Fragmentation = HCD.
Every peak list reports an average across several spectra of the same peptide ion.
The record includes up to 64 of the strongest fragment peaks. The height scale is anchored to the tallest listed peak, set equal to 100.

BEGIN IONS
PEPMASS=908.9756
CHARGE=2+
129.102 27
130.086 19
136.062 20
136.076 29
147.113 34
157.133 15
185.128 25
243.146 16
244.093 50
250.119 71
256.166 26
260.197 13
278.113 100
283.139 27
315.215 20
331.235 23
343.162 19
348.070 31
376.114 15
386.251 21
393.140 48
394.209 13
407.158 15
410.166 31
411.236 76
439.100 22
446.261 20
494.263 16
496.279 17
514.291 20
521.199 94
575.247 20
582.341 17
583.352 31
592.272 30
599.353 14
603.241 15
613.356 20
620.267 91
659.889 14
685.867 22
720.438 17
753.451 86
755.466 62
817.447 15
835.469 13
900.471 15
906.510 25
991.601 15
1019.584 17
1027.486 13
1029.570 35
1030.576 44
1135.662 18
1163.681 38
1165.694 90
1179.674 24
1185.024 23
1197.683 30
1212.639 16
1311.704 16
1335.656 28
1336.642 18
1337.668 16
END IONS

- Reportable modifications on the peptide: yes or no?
  Yes (dioxidation on K9).

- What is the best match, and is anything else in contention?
  NYDQVPANK[Dioxidation]PIVDAIK
Confidence: 99%
Other contenders: -

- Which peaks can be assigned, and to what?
  y1-H2O 129.102
y1-NH3 130.086
imm Y 136.076
y1 147.113
a2 250.119
y2 260.197
b2 278.113
internal PAN 283.139
y3 331.235
internal DQV 343.162
b3-NH3 376.114
b3 393.140
internal YDQ 407.158
y4 446.261
internal PIVDA 496.279
b4 521.199
a5 592.272
b5-NH3 603.241
b5 620.267
y7 755.466
parent-NH3^2 900.471
y11-H2O 1179.674
y11 1197.683

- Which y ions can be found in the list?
  y1, y2, y3, y4, y7 and y11.